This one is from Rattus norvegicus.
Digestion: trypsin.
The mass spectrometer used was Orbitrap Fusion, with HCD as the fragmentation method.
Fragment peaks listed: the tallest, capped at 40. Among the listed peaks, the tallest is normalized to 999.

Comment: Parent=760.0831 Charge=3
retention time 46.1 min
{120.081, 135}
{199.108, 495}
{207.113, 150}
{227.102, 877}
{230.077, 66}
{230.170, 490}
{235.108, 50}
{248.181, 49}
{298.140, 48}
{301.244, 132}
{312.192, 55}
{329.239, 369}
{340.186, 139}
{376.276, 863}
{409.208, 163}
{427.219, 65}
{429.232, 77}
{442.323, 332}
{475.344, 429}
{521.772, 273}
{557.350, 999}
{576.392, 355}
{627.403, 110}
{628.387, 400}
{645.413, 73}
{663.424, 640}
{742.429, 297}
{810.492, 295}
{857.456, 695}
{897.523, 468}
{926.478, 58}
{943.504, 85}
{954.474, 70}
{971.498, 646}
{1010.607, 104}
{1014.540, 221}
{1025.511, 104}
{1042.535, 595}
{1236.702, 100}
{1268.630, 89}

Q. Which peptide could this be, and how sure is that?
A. [+229.1629]-VLDANDNAPEISFSTVK[+229.1629] - 99%

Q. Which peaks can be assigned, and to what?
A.
120.081: Imm-F
199.108: PE-CO internal
207.113: SF-CO internal
227.102: PE internal
230.077: ND internal
230.170: whole tag
235.108: SF internal
298.140: APE internal
301.244: a1
329.239: b1
340.186: PEI internal
376.276: y1
427.219: PEIS internal
442.323: b2
475.344: y2
557.350: b3
576.392: y3
628.387: b4
645.413: y4-H2O
663.424: y4
742.429: b5
810.492: y5
857.456: b6
897.523: y6
943.504: a7
954.474: b7-NH3
971.498: b7
1010.607: y7
1014.540: a8
1025.511: b8-NH3
1042.535: b8
1236.702: y9
1268.630: b10